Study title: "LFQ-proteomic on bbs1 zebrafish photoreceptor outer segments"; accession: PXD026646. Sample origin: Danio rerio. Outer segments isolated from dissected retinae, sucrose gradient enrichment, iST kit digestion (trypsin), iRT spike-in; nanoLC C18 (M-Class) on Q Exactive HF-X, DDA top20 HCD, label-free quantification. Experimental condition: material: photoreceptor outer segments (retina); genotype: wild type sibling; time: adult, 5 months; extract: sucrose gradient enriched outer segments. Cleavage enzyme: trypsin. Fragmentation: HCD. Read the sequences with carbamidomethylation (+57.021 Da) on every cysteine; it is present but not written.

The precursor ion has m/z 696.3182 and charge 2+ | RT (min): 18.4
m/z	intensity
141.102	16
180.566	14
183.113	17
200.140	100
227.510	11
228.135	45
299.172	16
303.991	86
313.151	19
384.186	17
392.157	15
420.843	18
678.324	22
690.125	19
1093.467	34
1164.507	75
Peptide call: NIASQENETEEK
Probability: 60%
Fragment matches:
  1093.467 y9
  1164.507 y10
  228.135 b2
  299.172 b3
  200.140 a2